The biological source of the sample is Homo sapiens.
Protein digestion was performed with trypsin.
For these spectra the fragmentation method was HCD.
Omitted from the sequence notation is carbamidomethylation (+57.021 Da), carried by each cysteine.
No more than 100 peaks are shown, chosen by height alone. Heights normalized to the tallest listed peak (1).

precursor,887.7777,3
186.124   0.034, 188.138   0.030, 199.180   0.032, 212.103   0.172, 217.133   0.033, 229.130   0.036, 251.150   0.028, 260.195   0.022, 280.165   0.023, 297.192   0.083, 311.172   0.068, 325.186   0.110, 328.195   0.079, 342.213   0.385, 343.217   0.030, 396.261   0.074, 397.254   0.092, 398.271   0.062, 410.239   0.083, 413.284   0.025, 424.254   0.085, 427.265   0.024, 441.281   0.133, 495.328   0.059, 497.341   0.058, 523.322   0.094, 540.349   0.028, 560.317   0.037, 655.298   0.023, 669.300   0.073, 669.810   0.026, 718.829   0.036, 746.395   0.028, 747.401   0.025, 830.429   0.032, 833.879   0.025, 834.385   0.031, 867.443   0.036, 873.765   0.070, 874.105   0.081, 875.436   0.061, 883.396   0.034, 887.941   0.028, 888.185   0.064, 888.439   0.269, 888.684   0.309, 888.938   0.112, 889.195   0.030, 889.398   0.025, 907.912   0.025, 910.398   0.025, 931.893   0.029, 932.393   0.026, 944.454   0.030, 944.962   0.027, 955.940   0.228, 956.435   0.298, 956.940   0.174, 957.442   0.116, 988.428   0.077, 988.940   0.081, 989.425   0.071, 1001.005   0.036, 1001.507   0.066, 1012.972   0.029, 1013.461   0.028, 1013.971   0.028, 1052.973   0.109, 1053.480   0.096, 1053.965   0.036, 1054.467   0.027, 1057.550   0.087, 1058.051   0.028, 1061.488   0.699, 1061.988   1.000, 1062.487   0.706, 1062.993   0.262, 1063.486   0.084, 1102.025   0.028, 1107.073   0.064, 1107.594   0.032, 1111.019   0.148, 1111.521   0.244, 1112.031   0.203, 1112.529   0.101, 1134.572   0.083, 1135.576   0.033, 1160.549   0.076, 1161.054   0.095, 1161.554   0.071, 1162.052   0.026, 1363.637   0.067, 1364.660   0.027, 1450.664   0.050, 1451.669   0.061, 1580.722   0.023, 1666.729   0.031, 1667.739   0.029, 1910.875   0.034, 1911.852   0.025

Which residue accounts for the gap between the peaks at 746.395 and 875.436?
The interval measures 129.041 and matches glutamate (E), residue mass 129.043.

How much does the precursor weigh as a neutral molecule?
Neutral mass: 2660.311 Da; formula: (m/z − 1.00728) × 3.

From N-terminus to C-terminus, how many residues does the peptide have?
Number of residues: 23.

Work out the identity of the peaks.
mz,ion
260.195,y2
397.254,y3
560.317,y4
746.395,y5
875.436,y6
1134.572,y8
1363.637,y11
1450.664,y12
1666.729,y14
833.879,y14++
1910.875,y16
955.940,y16++
1012.972,y17++
1061.488,y18++
1111.019,y19++
1160.549,y20++
342.213,b3
441.281,b4
540.349,b5
1052.973,y18-NH3++
1102.025,y19-H2O++
325.186,b3-NH3
424.254,b4-NH3
523.322,b5-NH3
186.124,a2
413.284,a4
212.103,int PN
251.150,int HI
311.172,int VPN
410.239,int VVPN
343.217,b3 M+1
747.401,y5 M+1
834.385,y14++ M+1
956.435,y16++ M+1
956.940,y16++ M+2
957.442,y16++ M+3
1053.480,y18-NH3++ M+1
1061.988,y18++ M+1
1062.487,y18++ M+2
1062.993,y18++ M+3
1111.521,y19++ M+1
1112.031,y19++ M+2
1112.529,y19++ M+3
1135.576,y8 M+1
1161.054,y20++ M+1
1161.554,y20++ M+2
1162.052,y20++ M+3
1451.669,y12 M+1
1667.739,y14 M+1

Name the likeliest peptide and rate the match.
  (carb)-IGKVVPNPFSESGGDMKEWYHIK	0.99